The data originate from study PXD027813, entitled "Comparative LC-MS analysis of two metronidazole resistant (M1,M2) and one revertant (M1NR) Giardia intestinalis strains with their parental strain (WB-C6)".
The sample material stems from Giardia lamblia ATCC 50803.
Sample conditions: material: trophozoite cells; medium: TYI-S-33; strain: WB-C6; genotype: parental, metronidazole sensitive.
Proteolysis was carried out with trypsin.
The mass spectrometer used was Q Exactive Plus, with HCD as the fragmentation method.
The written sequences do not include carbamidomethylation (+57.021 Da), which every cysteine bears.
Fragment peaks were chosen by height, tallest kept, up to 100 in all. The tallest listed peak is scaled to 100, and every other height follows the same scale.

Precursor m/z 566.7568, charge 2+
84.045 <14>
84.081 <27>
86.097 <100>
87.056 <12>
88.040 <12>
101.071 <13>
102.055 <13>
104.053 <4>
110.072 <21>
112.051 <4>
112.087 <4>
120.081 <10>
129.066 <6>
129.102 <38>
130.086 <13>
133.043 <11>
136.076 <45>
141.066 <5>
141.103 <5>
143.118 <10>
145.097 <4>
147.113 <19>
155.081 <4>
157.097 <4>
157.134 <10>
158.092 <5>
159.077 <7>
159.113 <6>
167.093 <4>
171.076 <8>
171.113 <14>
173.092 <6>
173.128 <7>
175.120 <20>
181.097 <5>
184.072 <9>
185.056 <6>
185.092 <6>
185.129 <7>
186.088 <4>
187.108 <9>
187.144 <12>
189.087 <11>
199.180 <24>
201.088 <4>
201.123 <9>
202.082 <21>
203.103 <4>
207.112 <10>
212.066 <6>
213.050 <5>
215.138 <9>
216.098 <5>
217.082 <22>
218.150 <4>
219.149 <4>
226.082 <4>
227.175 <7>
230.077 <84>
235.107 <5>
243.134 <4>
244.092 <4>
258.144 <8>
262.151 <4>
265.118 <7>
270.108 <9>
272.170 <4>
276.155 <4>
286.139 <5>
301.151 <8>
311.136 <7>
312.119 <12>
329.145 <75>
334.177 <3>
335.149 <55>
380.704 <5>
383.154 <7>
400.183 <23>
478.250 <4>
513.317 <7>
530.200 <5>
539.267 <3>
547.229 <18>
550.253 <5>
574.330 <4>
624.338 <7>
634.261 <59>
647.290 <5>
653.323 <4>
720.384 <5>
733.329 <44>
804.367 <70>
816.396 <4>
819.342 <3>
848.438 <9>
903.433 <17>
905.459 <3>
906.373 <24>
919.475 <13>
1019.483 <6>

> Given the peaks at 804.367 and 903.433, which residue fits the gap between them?
A gap of 99.066 fits valine (V), residue mass 99.068.

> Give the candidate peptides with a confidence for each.
NDVAVSPDCR
Confidence: 99%

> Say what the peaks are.
87.06: a1; 88.04: immonium D; 112.09: immonium R-NH3; 133.04: immonium C(cam); 143.12: VA-CO internal; 157.10: SP-CO internal; 158.09: y1-NH3; 159.11: VS-CO internal; 171.11: VA internal; 175.12: y1; 185.09: SP internal; 187.11: VS internal; 202.08: a2; 212.07: b2-H2O; 213.05: b2-NH3; 230.08: b2; 258.14: AVS internal; 286.14: DVA internal; 301.15: a3; 311.14: b3-H2O; 312.12: b3-NH3; 329.15: b3; 335.15: y2; 383.15: b4-NH3; 400.18: b4; 530.20: y4-NH3; 547.23: y4; 634.26: y5; 733.33: y6; 804.37: y7; 903.43: y8